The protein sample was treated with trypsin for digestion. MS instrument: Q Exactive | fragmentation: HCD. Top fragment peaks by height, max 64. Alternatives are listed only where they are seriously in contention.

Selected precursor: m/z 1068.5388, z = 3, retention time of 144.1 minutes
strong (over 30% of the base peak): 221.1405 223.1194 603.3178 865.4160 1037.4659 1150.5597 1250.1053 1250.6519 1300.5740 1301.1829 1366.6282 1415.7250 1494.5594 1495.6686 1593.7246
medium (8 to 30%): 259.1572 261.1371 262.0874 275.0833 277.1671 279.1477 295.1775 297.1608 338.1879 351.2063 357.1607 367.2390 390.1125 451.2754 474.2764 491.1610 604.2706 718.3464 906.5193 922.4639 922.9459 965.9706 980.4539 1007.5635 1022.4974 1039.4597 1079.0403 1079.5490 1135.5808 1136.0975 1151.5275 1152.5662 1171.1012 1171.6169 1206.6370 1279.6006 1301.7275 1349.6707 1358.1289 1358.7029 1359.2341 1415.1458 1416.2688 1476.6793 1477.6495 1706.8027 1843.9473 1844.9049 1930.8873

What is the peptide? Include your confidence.
  LTC(cam)NDTSAALLISHIVQSEIGDFDEALDR (confident, 99%)

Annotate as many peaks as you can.
mz,ion
474.2764,y4
603.3178,y5
718.3464,y6
865.4160,y7
980.4539,y8
1037.4659,y9
1150.5597,y10
1279.6006,y11
1366.6282,y12
1593.7246,y14
1706.8027,y15
922.4639,y16^2
1930.8873,y17
965.9706,y17^2
1022.4974,y18^2
1079.0403,y19^2
1135.5808,y20^2
1171.1012,y21^2
1206.6370,y22^2
1476.6793,y13-H2O
1477.6495,y13-NH3
1349.6707,y25-NH3^2
357.1607,b3-H2O
262.0874,int TC(cam)
275.0833,int C(cam)N
338.1879,int ISH
390.1125,int C(cam)ND
491.1610,int TC(cam)ND
1079.5490,y19^2+i

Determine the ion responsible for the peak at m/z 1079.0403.
The ion y19^2 gives the peak at m/z 1079.0403; it corresponds to the last 19 residues (LISHIVQSEIGDFDEALDR), charge 2+.

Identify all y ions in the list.
y4, y5, y6, y7, y8, y9, y10, y11, y12, y14, y15, y16, y17, y18, y19, y20, y21 and y22.